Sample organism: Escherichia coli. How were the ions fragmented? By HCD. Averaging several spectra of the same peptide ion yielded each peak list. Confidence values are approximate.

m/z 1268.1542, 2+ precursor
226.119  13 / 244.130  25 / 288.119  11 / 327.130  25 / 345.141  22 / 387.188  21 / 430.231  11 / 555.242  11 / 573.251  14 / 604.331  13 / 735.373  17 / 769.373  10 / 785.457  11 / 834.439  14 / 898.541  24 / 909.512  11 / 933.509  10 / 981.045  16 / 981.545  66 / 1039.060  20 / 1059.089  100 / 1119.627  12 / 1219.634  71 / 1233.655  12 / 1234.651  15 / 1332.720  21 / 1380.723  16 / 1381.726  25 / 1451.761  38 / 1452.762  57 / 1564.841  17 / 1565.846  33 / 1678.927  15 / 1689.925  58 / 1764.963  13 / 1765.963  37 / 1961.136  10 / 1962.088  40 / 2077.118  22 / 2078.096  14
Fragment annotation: [(604.33, "y6+"), (735.37, "y7+"), (834.44, "y8+"), (933.51, "y9+"), (1219.63, "y11+"), (2078.10, "y19+"), (288.12, "b3+"), (345.14, "b4+"), (573.25, "b6+"), (327.13, "b4-H2O+"), (555.24, "b6-H2O+"), (387.19, "int TGID")]
Hits:
* DATGIDP[Oxidation]VSLIAFDK[Carbamyl]VVMTADAVK (confidence 85%)
Modified residues: oxidation on P7 and carbamylation on K15 | Elemental formula: C111H183N27O38S | Calculated mass: 2534.2938 Da